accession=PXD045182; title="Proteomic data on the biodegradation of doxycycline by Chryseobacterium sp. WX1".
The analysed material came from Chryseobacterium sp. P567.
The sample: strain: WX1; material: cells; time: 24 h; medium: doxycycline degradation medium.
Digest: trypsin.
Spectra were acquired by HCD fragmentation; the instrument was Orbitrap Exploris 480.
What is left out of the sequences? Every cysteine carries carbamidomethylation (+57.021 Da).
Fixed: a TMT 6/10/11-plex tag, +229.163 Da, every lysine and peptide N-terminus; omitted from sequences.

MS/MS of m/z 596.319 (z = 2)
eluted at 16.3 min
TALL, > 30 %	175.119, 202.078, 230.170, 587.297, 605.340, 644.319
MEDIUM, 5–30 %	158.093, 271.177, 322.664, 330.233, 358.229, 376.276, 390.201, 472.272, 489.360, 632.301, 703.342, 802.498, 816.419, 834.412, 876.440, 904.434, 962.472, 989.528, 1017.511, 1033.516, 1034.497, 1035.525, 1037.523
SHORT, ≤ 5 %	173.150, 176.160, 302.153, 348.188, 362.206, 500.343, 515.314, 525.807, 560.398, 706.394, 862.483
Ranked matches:
- QNDGPYIR: 99%
Monoisotopic mass: 1190.6247 Da
Explained intensity: 63%
Backbone bonds with an ion: 6 of 7
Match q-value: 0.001
Measured neutral mass: 1190.623 Da
Termini: one end was not made by the enzyme
Annotation: 175.12: y1, 605.34: y5, 834.41: y7, 358.23: b1, 472.27: b2, 587.30: b3, 644.32: b4, 904.43: b6, 1017.51: b7, 158.09: y1-17, 271.18: y2-17, 703.34: y6-17, 330.23: a1, 876.44: a6, 989.53: a7, 230.17: cleaved tag